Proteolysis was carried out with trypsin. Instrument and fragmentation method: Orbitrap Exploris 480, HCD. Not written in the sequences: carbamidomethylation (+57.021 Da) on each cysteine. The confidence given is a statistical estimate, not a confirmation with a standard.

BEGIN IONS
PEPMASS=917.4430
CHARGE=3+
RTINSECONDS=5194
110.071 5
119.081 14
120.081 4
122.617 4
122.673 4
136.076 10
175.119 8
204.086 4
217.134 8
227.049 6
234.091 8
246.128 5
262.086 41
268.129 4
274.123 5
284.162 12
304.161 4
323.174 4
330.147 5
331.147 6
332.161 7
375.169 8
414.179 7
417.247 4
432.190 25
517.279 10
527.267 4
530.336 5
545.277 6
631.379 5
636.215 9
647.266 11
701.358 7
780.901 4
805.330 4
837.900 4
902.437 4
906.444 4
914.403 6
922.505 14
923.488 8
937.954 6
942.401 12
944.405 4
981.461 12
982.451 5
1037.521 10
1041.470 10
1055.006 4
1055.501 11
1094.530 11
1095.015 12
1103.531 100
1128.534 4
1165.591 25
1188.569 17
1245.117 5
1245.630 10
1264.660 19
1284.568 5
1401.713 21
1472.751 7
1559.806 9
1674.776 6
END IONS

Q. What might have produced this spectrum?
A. TCIGLPFSAEDSAHVQDQYTLLER
Assignment confidence: 0.99
Other possibilities: -

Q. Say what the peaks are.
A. 110.071 immonium H; 120.081 immonium F; 136.076 immonium Y; 175.119 y1; 234.091 a2; 246.128 CI-CO internal; 262.086 b2; 274.123 CI internal; 304.161 y2; 332.161 PFS internal; 375.169 b3; 414.179 b4-H2O; 417.247 y3; 432.190 b4; 517.279 a5; 527.267 b5-H2O; 530.336 y4; 545.277 b5; 631.379 y5; 647.266 PFSAED internal; 701.358 y11^2; 837.900 y14^2; 902.437 y15^2; 922.505 y7; 937.954 y16^2; 981.461 y17^2; 1037.521 y8; 1055.006 y18^2; 1055.501 y18^2 13C; 1094.530 y19-H2O^2; 1095.015 y19-NH3^2; 1103.531 y19^2; 1165.591 y9; 1188.569 y21^2; 1245.117 y22^2; 1245.630 y22^2 13C; 1264.660 y10; 1401.713 y11; 1472.751 y12; 1559.806 y13; 1674.776 y14

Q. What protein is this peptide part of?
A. Spermatogenesis-defective protein 39 homolog (Vipas39, Q5PQN6), residues 243 to 266; number of other genes with the same peptide: 1.

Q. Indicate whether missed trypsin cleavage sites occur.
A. Count: 0.

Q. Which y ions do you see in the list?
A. y1, y2, y3, y4, y5, y7, y8, y9, y10, y11, y12, y13, y14, y15, y16, y17, y18, y19, y21 and y22.